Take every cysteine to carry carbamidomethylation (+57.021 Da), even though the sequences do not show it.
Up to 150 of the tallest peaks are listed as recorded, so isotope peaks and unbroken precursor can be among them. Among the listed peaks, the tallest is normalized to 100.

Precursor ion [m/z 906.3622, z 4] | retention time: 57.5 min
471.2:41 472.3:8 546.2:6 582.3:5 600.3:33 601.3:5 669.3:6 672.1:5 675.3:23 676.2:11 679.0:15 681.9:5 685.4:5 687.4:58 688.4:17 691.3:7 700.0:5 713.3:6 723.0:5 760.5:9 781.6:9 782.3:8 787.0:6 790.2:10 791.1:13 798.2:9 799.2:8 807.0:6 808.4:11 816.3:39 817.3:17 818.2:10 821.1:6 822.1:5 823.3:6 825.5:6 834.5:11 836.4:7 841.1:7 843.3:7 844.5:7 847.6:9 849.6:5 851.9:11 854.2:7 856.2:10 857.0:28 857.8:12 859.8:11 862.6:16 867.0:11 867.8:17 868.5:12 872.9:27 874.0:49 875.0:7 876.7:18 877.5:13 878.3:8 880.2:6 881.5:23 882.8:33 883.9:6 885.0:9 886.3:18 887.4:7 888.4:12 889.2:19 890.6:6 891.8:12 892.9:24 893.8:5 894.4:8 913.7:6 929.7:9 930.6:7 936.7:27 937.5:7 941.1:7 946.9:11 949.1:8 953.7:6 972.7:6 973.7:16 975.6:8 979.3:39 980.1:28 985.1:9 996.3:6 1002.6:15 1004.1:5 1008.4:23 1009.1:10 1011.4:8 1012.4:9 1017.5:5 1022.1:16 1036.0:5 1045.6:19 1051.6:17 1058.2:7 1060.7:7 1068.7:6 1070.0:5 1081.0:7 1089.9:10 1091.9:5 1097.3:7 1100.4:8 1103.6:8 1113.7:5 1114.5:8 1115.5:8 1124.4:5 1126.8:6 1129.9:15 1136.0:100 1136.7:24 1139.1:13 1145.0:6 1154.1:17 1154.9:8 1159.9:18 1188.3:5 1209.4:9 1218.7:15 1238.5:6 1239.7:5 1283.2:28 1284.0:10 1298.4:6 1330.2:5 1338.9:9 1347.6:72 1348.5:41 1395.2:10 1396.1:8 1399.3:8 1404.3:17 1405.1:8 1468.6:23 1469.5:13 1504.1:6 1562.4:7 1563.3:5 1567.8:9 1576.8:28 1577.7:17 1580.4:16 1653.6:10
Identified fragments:
471.2	y5
600.3	y6
687.4	y7
816.3	y8
1022.1	y18(2+)
1103.6	y19(2+)
856.2	b7
1100.4	b9
1580.4	b13
1089.9	b18(2+)
1154.1	b19(2+)
1218.7	b20(2+)
1283.2	b21(2+)
1347.6	b22(2+)
1404.3	b23(2+)
1468.6	b24(2+)
1576.8	b26(2+)
1653.6	b28(2+)
582.3	y6-H2O
669.3	y7-H2O
1399.3	b12-H2O
1562.4	b13-H2O
472.3	y5 M+1
601.3	y6 M+1
688.4	y7 M+1
817.3	y8 M+1
1563.3	b13-H2O M+1
Candidate peptides:
1. EADEEDS(ph)DEETSYPERSEQEEELESEPGVAK	0.85
2. EADEEDSDEET(ph)SYPERSEQEEELESEPGVAK	0.05
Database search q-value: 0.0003 | From protein: Mitochondrial transcription rescue factor 1 (Mtres1, Q9CQF4) | Position in protein: 100-130 | Stretches of unproven order: E1-S7, D8-E9, E10-S12, P14-E18, P27-G28, V29-K31

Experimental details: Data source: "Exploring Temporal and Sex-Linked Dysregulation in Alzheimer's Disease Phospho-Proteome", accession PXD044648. Sample source (organism): Mus musculus. Global hippocampal phosphoproteome profiling of the 5XFAD familial Alzheimer's disease mouse model versus wild-type mice across three ages (three, six and nine months) with equal numbers of males and females. These runs belong to the nine-month time point. Experimental condition: material: hippocampus; time: 9 months of age; extract: TiO2-enriched phosphopeptides. Protease: trypsin. Fragmentation was carried out by CID, with LTQ Orbitrap Elite as the instrument. Fragments were measured at unit resolution, so match them within 0.5 m/z.